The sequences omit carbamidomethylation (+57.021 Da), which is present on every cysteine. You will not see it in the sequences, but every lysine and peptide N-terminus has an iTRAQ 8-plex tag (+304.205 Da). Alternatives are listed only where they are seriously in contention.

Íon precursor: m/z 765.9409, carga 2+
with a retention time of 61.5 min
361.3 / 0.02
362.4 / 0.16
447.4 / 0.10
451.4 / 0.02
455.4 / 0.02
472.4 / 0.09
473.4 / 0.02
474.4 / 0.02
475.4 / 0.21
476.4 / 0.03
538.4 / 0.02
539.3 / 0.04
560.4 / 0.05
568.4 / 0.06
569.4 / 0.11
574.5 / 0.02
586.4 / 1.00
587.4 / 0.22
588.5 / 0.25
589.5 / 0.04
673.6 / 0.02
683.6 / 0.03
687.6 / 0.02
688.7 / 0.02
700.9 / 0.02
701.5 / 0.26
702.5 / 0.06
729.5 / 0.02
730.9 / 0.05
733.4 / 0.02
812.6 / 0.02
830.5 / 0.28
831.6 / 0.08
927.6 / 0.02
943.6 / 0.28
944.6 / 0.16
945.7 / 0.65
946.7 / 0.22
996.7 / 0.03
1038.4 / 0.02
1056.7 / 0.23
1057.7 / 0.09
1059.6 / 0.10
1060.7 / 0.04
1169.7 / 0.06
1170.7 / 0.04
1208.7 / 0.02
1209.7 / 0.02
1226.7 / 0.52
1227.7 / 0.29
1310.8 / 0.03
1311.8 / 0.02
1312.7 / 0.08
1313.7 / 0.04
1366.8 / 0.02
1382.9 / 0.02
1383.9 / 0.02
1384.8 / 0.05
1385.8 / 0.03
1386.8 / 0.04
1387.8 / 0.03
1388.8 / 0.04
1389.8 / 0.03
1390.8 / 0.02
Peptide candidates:
1) GLLLEDNPSIR (very strong, 99%)
Modifications: only the fixed ones
Molecular formula: C60[13C]7H115N18[15N]O21
Precursor mass error: -3.1 ppm
Share of listed intensity explained: 84%
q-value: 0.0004
Stretches of unproven order: L4-D6, P8-R11
What each peak is: 362.4 b1; 447.4 a2; 455.4 y4-NH3; 472.4 y4; 473.4 y4 13C; 475.4 b2; 476.4 b2 13C; 560.4 a3; 568.4 y5-H2O; 569.4 y5-NH3; 586.4 y5; 587.4 y5 13C; 588.5 b3; 589.5 b3 13C; 673.6 a4; 683.6 b4-H2O; 701.5 b4 or y6; 830.5 y7 or b5; 943.6 y8; 944.6 y8 13C; 945.7 b6; 946.7 b6 13C; 1056.7 y9; 1057.7 y9 13C; 1059.6 b7; 1060.7 b7 13C; 1169.7 y10; 1170.7 y10 13C; 1226.7 b9-NH3; 1227.7 b9-NH3 13C

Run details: The biological source of the sample is Rattus rattus. Sample conditions: material: INS-1E insulinoma cells; strain: INS-1E. Digestion protease: trypsin. The instrument in this experiment was LTQ Orbitrap Velos; ions were fragmented by CID. Low-resolution MS/MS; allow 0.5 m/z on fragment masses.